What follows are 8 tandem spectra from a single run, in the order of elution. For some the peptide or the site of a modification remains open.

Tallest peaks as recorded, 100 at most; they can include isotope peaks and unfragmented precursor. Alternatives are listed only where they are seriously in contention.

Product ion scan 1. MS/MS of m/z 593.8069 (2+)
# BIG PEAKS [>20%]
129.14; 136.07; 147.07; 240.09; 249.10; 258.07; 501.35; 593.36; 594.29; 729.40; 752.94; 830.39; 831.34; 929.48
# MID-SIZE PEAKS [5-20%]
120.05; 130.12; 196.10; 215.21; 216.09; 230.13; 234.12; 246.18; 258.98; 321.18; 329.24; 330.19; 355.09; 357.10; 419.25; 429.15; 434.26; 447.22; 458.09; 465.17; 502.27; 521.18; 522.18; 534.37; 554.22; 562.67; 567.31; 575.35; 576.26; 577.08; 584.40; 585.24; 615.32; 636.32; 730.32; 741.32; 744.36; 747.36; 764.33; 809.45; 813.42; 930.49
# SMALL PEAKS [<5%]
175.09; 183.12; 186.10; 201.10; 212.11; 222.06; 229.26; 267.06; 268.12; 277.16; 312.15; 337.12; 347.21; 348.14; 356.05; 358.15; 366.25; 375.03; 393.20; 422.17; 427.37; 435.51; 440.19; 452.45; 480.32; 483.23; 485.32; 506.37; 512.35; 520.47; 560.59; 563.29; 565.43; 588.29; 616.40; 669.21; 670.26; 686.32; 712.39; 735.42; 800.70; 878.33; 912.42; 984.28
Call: [Formyl]-TQVTNNPGTVK
Certainty: 0.85
Matched intensity: 41%
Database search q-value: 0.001
Protein match: Isoform 3 of PDZ and LIM domain protein 5 (PDLIM5, Q96HC4-3)
Protein positions: 99-109
Fragment annotation: 129.14 y1-H2O, 147.07 y1, 230.13 a2, 240.09 b2-H2O, 246.18 y2, 258.07 b2, 330.19 y3-NH3, 347.21 y3, 357.10 b3, 440.19 b4-H2O, 458.09 b4, 483.23 y5-H2O, 501.35 y5, 502.27 y5 13C, 554.22 b5-H2O, 615.32 y6, 616.40 y6 13C, 669.21 b6-NH3, 686.32 b6, 712.39 y7-NH3, 729.40 y7, 730.32 y7 13C, 813.42 y8-NH3, 830.39 y8, 831.34 y8 13C, 912.42 y9-NH3, 929.48 y9, 930.49 y9 13C

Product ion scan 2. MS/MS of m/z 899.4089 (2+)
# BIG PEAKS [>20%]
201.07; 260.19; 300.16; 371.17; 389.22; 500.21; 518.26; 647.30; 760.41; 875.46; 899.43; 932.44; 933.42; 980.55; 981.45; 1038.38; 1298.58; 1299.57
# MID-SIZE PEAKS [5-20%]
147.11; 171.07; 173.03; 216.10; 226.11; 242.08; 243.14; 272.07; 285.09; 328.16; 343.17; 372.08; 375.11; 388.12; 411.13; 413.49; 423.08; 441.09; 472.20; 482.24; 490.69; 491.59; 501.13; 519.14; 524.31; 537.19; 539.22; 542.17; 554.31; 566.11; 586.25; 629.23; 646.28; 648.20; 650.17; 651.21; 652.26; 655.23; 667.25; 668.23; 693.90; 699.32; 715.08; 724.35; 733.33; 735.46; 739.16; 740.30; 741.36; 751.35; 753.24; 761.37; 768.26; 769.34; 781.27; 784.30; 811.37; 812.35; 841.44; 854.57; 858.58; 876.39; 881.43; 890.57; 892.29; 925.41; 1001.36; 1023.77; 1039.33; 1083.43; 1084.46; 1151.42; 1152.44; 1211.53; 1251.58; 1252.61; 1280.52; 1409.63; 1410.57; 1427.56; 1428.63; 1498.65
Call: AEVAESKC[Trioxidation]GDLEEELK
Certainty: 0.85
Matched intensity: 55%
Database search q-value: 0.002
Protein match: Tropomyosin beta chain (TPM2, P07951)
Protein positions: 183-198
Fragment annotation: 147.11 y1, 173.03 a2, 201.07 b2, 243.14 y2-NH3, 260.19 y2, 272.07 a3, 300.16 b3, 343.17 a4, 371.17 b4, 389.22 y3, 472.20 a5, 482.24 b5-H2O, 500.21 b5, 501.13 b5 13C, 518.26 y4, 519.14 y4 13C, 542.17 y9^2, 647.30 y5, 648.20 y5 13C, 760.41 y6, 761.37 y6 13C, 875.46 y7, 876.39 y7 13C, 890.57 parent-H2O^2, 932.44 y8, 933.42 y8 13C, 1038.38 b10, 1039.33 b10 13C, 1083.43 y9, 1084.46 y9 13C, 1151.42 b11, 1152.44 b11 13C, 1211.53 y10, 1280.52 b12, 1298.58 y11, 1299.57 y11 13C, 1409.63 b13 or y12-H2O, 1427.56 y12, 1428.63 y12 13C, 1498.65 y13

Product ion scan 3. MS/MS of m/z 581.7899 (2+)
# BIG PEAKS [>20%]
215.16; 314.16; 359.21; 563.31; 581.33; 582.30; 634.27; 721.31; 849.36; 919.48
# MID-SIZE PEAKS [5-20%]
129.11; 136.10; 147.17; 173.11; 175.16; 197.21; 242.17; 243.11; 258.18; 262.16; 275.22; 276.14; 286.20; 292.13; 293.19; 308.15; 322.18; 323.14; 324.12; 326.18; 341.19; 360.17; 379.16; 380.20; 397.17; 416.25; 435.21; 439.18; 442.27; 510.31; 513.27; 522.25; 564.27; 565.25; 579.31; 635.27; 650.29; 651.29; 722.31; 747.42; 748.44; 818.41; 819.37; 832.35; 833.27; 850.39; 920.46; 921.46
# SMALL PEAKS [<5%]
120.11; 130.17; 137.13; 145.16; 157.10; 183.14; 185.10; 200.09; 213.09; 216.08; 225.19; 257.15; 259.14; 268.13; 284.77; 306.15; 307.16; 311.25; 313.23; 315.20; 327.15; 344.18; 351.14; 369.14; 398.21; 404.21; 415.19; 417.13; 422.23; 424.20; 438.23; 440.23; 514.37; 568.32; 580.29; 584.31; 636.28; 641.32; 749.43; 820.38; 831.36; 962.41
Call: [Formyl]-TAIQAAGYPDK
Certainty: 0.85
Matched intensity: 34%
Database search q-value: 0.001
Protein match: Beta-enolase (ENO3, P13929)
Protein positions: 229-239
Fragment annotation: 129.11 y1-H2O, 136.10 immonium Y, 147.17 y1, 173.11 a2, 183.14 b2-H2O, 262.16 y2, 286.20 a3, 314.16 b3, 341.19 y3-H2O, 359.21 y3, 360.17 y3 13C, 424.20 b4-H2O, 442.27 b4, 513.27 b5, 514.37 b5 13C, 522.25 y4, 579.31 y5, 580.29 y5 13C, 584.31 b6, 641.32 b7, 650.29 y6, 651.29 y6 13C, 721.31 y7, 722.31 y7 13C, 831.36 y8-H2O, 832.35 y8-NH3, 833.27 y8-NH3 13C, 849.36 y8, 850.39 y8 13C, 962.41 y9

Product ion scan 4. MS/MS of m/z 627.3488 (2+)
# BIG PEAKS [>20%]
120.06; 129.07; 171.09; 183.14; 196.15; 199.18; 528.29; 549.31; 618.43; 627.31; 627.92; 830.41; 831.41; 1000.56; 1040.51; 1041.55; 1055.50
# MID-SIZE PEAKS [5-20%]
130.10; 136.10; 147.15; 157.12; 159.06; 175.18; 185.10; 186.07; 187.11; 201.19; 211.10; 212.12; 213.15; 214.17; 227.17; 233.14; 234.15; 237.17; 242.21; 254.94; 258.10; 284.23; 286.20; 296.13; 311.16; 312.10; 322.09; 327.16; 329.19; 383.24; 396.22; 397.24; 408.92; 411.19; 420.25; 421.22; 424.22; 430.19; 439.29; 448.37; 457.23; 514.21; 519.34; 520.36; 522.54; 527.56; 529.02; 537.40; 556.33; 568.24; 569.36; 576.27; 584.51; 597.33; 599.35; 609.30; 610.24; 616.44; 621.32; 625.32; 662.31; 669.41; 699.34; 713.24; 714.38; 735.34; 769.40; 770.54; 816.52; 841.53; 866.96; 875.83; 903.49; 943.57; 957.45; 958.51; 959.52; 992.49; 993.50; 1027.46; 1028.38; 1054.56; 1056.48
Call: [Formyl]-GKPIPDVVWSK
Certainty: 0.75
Not ruled out: GK[Formyl]PIPDVVWSK, probability 0.15
Protein match: Titin (TTN, Q8WZ42)
Protein positions: 25660-25670
Fragment annotation (best match): 129.07 y1-H2O, 147.15 y1, 159.06 immonium W, 186.07 a2, 196.15 b2-H2O, 214.17 b2, 311.16 b3, 396.22 a4, 420.25 y3, 424.22 b4, 519.34 y4, 735.34 b7, 816.52 b8-H2O, 830.41 y7, 831.41 y7 13C, 943.57 y8, 1040.51 y9, 1041.55 y9 13C

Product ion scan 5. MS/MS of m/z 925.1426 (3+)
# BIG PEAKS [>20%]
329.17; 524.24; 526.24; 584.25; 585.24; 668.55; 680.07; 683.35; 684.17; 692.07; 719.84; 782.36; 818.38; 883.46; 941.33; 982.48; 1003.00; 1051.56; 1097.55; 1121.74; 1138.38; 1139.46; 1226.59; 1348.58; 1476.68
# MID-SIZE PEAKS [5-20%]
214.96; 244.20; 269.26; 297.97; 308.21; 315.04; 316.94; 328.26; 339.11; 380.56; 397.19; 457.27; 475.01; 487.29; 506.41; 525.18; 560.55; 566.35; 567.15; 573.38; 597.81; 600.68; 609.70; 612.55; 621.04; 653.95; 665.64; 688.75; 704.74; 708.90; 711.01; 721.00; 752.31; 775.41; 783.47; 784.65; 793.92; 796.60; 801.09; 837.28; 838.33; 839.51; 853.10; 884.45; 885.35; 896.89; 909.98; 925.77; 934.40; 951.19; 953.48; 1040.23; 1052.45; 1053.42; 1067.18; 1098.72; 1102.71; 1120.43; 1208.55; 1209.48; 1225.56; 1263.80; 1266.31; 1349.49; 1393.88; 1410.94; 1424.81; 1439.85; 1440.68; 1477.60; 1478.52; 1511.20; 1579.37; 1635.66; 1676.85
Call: HGLSEPSEITSPIQAQDVTVVPSAPGR isolated at M+1
Certainty: 0.75
Not ruled out: HGLSEPSEITSPIQAQ[Deamidated]DVTVVPSAPGR, probability 0.10
Protein match: Myomesin-2 (MYOM2, P54296)
Protein positions: 591-617
Fragment annotation (best match): 244.20 y5^2, 308.21 b3, 329.17 y3, 487.29 y5, 524.24 b5, 526.24 b10^2, 566.35 y6-H2O, 584.25 y6, 683.35 y7, 684.17 y7 13C, 782.36 y8, 783.47 y8 13C, 818.38 y16^2, 837.28 b8, 838.33 b16^2, 883.46 y9, 884.45 y9 13C, 982.48 y10, 1051.56 b10, 1052.45 b10 13C, 1097.55 y11, 1098.72 y11 13C, 1120.43 b11-H2O, 1138.38 b11, 1139.46 b11 13C, 1208.55 y12-NH3, 1209.48 y12-NH3 13C, 1225.56 y12, 1348.58 b13, 1349.49 b13 13C, 1424.81 y14, 1476.68 b14, 1477.60 b14 13C

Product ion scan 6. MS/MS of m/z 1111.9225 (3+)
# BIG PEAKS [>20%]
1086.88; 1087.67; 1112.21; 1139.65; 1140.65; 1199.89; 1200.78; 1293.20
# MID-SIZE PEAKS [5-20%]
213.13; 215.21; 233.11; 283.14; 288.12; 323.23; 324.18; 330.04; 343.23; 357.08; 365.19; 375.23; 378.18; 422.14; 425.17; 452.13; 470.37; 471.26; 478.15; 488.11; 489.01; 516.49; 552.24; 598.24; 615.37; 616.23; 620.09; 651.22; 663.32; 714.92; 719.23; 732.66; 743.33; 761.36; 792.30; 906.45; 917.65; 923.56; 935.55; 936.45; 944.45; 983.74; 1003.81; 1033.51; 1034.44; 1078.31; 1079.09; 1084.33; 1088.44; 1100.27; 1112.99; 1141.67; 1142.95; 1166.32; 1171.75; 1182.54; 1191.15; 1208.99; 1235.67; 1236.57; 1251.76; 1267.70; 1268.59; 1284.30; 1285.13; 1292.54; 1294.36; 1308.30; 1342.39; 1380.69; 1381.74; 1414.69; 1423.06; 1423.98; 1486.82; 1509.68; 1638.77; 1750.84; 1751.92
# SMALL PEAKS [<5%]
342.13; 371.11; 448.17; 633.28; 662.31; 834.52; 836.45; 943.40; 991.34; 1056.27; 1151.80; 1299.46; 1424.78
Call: SSVTLYVNAPEPPQVLQELQ[Deamidated]PVTVQSGKPAR
Certainty: 0.60
Not ruled out: SSVTLYVNAPEPPQVLQELQPVTVQ[Deamidated]SGKPAR, probability 0.10; SSVTLYVNAPEPPQVLQ[Deamidated]ELQPVTVQSGKPAR, probability 0.10
Fragment annotation (best match): 343.23 y3, 357.08 b4-H2O, 375.23 b4, 615.37 y6, 633.28 b6-H2O, 651.22 b6, 743.33 y7, 836.45 a8, 935.55 b9, 1033.51 b19^2, 1078.31 y20-H2O^2, 1086.88 y20^2, 1139.65 y11, 1140.65 y11 13C, 1151.80 y21^2, 1191.15 y22-H2O^2, 1199.89 y22^2, 1235.67 y23^2, 1268.59 y12, 1292.54 y24^2, 1342.39 y25^2, 1381.74 y13, 1638.77 y15

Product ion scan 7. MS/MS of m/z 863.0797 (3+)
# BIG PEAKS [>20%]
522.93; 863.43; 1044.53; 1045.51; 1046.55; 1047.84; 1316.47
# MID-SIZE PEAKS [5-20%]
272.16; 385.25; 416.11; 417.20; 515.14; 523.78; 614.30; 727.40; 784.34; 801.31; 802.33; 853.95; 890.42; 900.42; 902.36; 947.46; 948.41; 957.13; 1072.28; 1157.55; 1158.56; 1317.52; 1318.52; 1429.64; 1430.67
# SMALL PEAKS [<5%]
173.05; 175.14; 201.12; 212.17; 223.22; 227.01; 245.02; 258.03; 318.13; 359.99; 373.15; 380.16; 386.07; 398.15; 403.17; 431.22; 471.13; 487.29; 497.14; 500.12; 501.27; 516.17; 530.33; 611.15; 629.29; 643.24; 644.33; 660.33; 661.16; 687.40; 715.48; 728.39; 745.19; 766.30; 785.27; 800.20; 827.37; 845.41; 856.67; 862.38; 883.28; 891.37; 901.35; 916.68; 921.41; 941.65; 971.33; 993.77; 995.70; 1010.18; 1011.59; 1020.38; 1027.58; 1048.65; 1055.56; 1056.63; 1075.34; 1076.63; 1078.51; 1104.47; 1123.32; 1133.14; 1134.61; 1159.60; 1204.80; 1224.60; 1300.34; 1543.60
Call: TGAGEVN[Deamidated]GDVGDEDLLPGYLNDIPR
Certainty: 0.80
Not ruled out: TGAGEVNGDVGDEDLLPGYLNDIPR isolated at M+1, probability 0.05
Protein match: Kelch-like protein 41 (KLHL41, O60662)
Protein positions: 273-297
Fragment annotation (best match): 175.14 y1, 272.16 y2, 385.25 y3, 398.15 b5-H2O, 416.11 b5, 515.14 b6, 522.93 y9^2, 614.30 y5, 687.40 b8, 727.40 y6, 728.39 y6 13C, 784.34 b9-H2O, 802.33 b9, 890.42 y7, 891.37 y7 13C, 947.46 y8, 948.41 y8 13C, 1044.53 y9, 1045.51 y9 13C, 1157.55 y10, 1543.60 b16

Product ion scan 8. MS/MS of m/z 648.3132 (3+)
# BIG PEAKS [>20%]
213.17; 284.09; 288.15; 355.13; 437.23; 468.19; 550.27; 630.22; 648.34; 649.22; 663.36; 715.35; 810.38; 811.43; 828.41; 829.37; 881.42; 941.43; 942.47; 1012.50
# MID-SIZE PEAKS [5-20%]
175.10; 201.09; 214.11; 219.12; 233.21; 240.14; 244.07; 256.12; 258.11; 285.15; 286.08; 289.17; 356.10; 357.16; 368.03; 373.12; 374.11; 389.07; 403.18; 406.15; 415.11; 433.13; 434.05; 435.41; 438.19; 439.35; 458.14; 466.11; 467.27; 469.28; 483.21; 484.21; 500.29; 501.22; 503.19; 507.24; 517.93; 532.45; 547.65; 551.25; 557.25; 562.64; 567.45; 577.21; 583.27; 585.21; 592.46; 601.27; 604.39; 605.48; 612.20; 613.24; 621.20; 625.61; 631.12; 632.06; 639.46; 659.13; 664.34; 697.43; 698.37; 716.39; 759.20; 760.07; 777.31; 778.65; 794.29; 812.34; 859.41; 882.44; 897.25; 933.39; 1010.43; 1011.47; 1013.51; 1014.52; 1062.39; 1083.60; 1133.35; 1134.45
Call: EQQDEFK[Formyl]EAFLLFDR
Certainty: 0.90
Matched intensity: 28%
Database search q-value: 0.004
Protein match: Myosin light chain 1/3, skeletal muscle isoform (MYL1, P05976)
Protein positions: 50-64
Fragment annotation: 175.10 y1, 219.12 y3^2, 240.14 b2-H2O, 258.11 b2, 437.23 y3, 438.19 y3 13C, 483.21 b4-H2O, 550.27 y4, 551.25 y4 13C, 567.45 b9^2, 612.20 b5-H2O, 630.22 b5, 663.36 y5, 664.34 y5 13C, 697.43 b11^2, 777.31 b6, 810.38 y6, 811.43 y6 13C, 881.42 y7, 882.44 y7 13C, 933.39 b7, 1010.43 y8, 1062.39 b8, 1133.35 b9, 1134.45 b9 13C

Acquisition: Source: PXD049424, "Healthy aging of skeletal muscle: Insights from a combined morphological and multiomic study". organism=Homo sapiens. Recorded for this sample: material: skeletal muscle biopsy; clinical group: healthy (no neuromuscular disorder); extract: whole tissue protein lysate, tryptic digest. Proteins were cut into peptides with trypsin. Run on Orbitrap Fusion Lumos, fragmented with HCD. MS2 resolution: low (0.5 m/z tolerance).